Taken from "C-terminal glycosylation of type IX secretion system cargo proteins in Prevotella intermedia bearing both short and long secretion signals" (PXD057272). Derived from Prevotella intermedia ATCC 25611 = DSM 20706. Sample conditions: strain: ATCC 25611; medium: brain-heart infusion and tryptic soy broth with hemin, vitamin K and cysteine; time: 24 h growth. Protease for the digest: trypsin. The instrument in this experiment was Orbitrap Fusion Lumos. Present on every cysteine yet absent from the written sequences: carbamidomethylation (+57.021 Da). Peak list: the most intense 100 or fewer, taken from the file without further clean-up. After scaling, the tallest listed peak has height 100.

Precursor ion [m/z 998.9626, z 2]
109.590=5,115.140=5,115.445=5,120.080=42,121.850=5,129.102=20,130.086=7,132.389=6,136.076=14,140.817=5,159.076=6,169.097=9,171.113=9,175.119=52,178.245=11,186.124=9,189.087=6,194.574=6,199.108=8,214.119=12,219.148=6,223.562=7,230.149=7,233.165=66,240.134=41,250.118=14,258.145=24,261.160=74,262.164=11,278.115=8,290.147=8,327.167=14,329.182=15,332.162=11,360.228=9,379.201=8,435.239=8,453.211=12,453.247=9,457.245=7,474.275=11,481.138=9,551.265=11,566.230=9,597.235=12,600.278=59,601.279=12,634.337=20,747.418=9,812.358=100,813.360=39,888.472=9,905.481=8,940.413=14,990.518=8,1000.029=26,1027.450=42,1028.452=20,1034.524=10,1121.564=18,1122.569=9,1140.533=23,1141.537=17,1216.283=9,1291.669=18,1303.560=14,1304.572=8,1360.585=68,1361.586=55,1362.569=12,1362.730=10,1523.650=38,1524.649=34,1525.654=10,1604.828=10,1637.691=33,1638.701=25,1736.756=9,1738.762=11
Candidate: LFVNYGM[+31.9898]LSQPDFYDR
Confidence: probable
Modified residues: dioxidation on M7
Elemental formula: C91H129N21O28S
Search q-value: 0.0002
Neutral mass: 1995.911 Da
Fragment annotation:
mz,ion
120.08,immonium F
136.08,immonium Y
175.12,y1
186.12,internal VN-CO
214.12,internal VN
233.17,a2
250.12,internal NY-CO
261.16,b2
262.16,b2 iso1
278.12,internal NY
290.15,y2
329.18,internal LSQ
360.23,b3
453.21,y3
457.25,b4-NH3
474.28,b4
600.28,y4
601.28,y4 iso1
812.36,y6
813.36,y6 iso1
940.41,y7
1027.45,y8
1028.45,y8 iso1
1140.53,y9
1141.54,y9 iso1
1303.56,y10
1304.57,y10 iso1
1360.59,y11
1361.59,y11 iso1
1523.65,y12
1524.65,y12 iso1
1525.65,y12 iso2
1637.69,y13
1638.70,y13 iso1
1736.76,y14